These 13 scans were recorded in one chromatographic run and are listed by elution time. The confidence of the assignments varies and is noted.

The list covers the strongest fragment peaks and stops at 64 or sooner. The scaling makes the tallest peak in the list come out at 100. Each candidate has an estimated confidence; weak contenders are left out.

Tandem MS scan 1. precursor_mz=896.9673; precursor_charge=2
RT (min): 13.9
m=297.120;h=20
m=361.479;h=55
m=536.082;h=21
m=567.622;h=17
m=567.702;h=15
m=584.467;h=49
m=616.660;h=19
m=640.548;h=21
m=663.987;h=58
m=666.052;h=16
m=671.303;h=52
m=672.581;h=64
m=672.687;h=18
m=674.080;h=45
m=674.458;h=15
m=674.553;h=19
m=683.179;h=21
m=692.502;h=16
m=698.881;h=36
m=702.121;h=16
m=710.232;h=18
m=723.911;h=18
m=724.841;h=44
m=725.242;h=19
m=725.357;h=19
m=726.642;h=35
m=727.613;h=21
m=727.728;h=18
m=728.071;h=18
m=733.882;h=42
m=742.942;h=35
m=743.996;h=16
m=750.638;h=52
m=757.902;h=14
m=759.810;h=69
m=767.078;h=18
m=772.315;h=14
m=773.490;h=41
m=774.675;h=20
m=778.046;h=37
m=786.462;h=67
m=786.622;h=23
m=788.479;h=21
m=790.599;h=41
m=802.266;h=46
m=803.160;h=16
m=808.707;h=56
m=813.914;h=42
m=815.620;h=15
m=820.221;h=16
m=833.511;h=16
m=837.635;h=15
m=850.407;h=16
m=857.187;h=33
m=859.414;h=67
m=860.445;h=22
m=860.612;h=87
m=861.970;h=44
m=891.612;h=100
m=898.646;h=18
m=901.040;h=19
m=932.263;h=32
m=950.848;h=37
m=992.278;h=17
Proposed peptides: no reliable match

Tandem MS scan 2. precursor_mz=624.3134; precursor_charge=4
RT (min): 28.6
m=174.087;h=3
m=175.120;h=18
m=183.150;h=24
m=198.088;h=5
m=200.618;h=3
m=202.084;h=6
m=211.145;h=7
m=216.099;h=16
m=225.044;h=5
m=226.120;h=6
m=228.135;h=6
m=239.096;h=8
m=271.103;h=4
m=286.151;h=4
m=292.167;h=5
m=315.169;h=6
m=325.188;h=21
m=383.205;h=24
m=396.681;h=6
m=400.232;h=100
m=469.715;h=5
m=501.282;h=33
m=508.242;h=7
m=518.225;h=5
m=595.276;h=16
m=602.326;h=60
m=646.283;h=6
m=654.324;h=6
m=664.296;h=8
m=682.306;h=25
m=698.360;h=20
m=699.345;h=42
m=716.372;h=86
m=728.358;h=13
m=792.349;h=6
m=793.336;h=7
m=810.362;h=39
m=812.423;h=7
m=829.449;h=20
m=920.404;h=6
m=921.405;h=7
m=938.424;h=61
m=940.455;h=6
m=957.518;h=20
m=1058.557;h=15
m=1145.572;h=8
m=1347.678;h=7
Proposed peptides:
- KYSESSQQPLNSSTGAINTTPQR (99%)
Monoisotopic mass: 2493.2096 Da; Protein's organism: Dictyostelium discoideum
Peak identities:
175.120  y1
400.232  y3
200.618  y3 2+
501.282  y4
602.326  y5
716.372  y6
829.449  y7
957.518  y9
1058.557  y10
292.167  b2
508.242  b4
595.276  b5
682.306  b6
810.362  b7
938.424  b8
469.715  b8 2+
286.151  y2-NH3
383.205  y3-NH3
698.360  y6-H2O
699.345  y6-NH3
812.423  y7-NH3
664.296  b6-H2O
792.349  b7-H2O
793.336  b7-NH3
396.681  b7-H2O 2+
920.404  b8-H2O
921.405  b8-NH3
174.087  internal NS-CO
183.150  internal PL-CO
198.088  internal SQ-H2O
202.084  internal NS
211.145  internal PL
216.099  internal SQ
226.120  internal QP
228.135  internal LN
315.169  internal LNS
325.188  internal PLN

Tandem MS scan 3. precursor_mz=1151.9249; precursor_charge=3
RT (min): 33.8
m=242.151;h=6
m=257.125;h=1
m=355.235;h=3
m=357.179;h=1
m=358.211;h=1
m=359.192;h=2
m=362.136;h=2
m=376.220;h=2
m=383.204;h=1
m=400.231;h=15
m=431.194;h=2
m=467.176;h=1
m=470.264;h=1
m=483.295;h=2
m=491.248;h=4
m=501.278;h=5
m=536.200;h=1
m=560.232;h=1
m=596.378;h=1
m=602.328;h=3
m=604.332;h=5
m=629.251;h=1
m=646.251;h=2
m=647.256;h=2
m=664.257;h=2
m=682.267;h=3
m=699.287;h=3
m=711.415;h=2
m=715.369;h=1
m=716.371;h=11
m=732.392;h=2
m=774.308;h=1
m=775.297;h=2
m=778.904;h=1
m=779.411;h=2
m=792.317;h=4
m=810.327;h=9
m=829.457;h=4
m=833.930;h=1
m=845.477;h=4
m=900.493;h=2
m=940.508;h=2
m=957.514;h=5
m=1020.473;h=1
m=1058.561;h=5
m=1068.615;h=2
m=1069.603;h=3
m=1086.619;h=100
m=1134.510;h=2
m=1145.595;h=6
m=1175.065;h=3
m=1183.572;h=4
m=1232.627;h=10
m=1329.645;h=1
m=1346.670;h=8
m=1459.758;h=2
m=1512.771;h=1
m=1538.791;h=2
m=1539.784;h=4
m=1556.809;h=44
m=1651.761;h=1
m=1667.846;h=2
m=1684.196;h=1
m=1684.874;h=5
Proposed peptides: unidentified

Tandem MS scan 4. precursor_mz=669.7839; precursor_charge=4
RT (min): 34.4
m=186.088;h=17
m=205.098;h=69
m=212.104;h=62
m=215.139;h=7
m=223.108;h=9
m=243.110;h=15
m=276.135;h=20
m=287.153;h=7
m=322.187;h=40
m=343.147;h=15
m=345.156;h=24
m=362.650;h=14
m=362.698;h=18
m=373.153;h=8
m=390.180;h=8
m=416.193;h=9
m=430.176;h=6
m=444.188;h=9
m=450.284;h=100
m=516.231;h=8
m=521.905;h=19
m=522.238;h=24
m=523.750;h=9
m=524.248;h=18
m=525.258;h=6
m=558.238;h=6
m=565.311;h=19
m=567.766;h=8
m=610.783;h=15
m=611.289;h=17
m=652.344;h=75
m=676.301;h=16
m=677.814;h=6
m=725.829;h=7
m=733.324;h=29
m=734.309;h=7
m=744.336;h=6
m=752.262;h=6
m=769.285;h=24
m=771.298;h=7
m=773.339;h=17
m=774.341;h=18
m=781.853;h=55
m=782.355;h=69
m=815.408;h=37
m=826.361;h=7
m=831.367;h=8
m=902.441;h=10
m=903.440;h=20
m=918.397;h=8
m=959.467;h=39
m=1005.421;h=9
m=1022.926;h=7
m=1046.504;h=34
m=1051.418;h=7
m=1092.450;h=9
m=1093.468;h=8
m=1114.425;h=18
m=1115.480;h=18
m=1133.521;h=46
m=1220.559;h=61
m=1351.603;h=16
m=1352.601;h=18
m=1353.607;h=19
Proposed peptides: not identified

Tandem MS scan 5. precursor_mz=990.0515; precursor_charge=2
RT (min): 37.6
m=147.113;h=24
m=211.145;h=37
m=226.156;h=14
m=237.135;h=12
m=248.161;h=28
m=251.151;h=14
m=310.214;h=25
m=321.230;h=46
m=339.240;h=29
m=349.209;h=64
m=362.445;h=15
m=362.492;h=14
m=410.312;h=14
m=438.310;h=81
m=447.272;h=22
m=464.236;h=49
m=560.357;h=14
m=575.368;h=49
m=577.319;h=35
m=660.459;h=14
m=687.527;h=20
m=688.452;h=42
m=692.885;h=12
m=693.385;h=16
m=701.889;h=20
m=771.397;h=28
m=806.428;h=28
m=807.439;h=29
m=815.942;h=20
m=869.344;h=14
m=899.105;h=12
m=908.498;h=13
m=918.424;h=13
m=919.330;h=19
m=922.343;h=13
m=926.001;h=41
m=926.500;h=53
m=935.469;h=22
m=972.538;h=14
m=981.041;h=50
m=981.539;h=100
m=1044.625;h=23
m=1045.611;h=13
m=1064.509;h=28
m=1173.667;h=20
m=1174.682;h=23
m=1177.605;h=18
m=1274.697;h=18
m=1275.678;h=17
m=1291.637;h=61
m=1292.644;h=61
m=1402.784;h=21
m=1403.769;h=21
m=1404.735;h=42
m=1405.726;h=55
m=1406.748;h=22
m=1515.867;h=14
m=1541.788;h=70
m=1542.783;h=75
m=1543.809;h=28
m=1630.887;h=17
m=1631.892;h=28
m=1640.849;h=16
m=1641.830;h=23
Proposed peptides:
- KPLVHINLEETQLDTTK (99%)
Monoisotopic mass: 1978.0735 Da; Protein's organism: Dictyostelium discoideum
Peak identities:
147.113  y1
248.161  y2
349.209  y3
464.236  y4
577.319  y5
806.428  y7
935.469  y8
1064.509  y9
1177.605  y10
1291.637  y11
1404.735  y12
1541.788  y13
771.397  y13 2+
1640.849  y14
926.001  y16 2+
226.156  b2
339.240  b3
438.310  b4
575.368  b5
688.452  b6
1044.625  b9
1173.667  b10
1402.784  b12
701.889  b12 2+
1515.867  b13
1630.887  b14
815.942  b14 2+
321.230  b3-H2O
692.885  b12-H2O 2+
693.385  b12-NH3 2+
807.439  b14-NH3 2+
410.312  a4
660.459  a6
981.041  parent-H2O 2+
981.539  parent-NH3 2+
211.145  internal PL
237.135  internal VH
251.151  internal HI
310.214  internal PLV
447.272  internal PLVH
560.357  internal PLVHI
926.500  y16 2+ isotope
1292.644  y11 isotope
1542.783  y13 isotope
1631.892  b14 isotope

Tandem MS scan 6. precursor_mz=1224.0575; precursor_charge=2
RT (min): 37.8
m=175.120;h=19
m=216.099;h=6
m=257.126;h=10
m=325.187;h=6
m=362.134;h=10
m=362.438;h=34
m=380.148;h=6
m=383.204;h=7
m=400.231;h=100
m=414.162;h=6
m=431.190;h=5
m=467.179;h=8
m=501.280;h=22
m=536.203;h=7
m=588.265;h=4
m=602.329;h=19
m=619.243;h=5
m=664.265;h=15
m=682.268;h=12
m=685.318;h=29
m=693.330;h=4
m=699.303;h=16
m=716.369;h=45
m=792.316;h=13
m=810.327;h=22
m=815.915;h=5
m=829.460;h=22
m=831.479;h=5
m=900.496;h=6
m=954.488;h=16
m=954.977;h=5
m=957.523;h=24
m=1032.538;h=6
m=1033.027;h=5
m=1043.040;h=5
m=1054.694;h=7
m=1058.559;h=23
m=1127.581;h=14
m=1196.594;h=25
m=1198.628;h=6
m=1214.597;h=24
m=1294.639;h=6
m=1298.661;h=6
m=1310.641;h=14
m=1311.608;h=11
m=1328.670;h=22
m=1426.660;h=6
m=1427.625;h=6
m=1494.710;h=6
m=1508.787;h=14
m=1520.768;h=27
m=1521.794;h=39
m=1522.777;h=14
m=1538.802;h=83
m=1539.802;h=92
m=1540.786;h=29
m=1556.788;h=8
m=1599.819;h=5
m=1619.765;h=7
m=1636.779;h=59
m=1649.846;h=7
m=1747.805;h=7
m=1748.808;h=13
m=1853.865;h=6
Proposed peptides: unknown

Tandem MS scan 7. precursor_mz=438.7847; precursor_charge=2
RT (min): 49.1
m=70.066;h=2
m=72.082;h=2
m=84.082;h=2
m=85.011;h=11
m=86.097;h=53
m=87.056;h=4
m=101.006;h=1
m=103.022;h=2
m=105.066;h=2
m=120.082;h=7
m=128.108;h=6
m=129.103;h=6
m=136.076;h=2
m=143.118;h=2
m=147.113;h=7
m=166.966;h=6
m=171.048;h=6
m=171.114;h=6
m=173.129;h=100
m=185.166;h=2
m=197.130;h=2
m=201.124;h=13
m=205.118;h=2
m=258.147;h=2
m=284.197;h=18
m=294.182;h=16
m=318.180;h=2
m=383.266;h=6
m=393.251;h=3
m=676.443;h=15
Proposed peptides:
- SIGIIVFK (75%)
- something unlisted (25%)
Peak identities:
147.113  y1
294.182  y2
393.251  y3
676.443  y6
201.124  b2
258.147  b3
129.103  y1-H2O
173.129  a2
143.118  internal IG-CO
171.114  internal IG
284.197  internal IGI
383.266  internal GIIV
72.082  imm(V)
84.082  imm(K-NH3)
86.097  imm(L/I)
120.082  imm(F)

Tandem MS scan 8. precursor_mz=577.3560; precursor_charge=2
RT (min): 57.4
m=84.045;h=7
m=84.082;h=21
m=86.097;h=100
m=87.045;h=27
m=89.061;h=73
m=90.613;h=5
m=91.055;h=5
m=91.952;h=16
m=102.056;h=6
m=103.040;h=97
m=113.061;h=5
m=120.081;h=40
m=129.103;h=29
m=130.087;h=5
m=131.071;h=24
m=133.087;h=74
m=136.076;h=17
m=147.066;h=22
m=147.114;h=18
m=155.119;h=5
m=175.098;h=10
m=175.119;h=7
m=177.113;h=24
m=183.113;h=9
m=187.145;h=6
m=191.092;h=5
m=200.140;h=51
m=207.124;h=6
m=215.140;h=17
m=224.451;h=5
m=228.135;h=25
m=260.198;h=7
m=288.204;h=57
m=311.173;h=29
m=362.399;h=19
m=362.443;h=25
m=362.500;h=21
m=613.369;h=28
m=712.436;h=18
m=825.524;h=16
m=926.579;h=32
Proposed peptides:
- NLTIVPIDLR (95%)
Monoisotopic mass: 1152.6867 Da; Protein's organism: Dictyostelium discoideum
Peak identities:
175.119  y1
288.204  y2
613.369  y5
712.436  y6
825.524  y7
926.579  y8
228.135  b2
311.173  b3-H2O
200.140  a2
86.097  imm(L/I)

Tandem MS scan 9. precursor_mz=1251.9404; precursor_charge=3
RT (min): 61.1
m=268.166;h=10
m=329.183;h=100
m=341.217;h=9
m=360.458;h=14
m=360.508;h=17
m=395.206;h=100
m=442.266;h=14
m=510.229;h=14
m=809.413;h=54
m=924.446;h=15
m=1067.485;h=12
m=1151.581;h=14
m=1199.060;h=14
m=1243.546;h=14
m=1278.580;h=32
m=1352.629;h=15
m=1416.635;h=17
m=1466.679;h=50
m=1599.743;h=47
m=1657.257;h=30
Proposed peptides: unknown

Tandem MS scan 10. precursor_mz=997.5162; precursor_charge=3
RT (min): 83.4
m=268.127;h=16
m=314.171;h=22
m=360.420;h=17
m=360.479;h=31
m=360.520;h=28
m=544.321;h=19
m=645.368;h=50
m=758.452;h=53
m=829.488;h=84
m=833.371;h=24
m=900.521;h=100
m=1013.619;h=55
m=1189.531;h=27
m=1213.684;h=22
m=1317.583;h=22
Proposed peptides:
- FDAFLHDQSQQFAELEALAALTQQLR (90%)
Monoisotopic mass: 2989.4934 Da; Protein's organism: Dictyostelium discoideum
Peak identities:
544.321  y4
645.368  y5
758.452  y6
829.488  y7
900.521  y8
1013.619  y9
1213.684  y11
1189.531  b10
1317.583  b11
314.171  internal AEL

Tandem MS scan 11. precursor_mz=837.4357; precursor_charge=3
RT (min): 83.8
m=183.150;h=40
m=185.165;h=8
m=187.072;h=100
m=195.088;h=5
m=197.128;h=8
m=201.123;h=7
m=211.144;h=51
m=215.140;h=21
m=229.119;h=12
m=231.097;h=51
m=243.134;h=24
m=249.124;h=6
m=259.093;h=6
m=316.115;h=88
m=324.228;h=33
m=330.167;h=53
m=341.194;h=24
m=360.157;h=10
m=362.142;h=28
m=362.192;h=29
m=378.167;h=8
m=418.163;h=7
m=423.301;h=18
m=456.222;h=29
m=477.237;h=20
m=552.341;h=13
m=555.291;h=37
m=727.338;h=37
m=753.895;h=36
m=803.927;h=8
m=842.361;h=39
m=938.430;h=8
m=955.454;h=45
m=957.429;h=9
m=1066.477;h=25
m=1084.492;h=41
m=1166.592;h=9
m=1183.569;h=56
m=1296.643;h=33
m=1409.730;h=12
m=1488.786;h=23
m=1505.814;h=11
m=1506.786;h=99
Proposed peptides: none found

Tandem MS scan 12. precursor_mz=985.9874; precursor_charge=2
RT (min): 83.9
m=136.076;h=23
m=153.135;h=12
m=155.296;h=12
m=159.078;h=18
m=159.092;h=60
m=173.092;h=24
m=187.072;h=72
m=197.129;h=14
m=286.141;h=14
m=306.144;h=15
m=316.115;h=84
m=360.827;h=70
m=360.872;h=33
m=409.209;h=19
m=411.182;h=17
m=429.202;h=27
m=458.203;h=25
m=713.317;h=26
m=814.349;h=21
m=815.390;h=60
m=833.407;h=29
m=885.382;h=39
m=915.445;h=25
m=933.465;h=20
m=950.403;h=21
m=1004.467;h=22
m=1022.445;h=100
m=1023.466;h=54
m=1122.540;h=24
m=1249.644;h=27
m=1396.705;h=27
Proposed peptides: no reliable match

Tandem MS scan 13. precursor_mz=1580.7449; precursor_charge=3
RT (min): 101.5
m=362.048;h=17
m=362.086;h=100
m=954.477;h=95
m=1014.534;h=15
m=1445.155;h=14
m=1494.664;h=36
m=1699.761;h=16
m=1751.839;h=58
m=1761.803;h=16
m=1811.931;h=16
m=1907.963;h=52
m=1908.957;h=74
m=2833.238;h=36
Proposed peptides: none found

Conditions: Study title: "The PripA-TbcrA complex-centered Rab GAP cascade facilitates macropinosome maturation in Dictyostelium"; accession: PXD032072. The sample was obtained from Dictyostelium discoideum. Enzymatic digestion was performed using trypsin. Instrument = Q Exactive; fragmentation = HCD.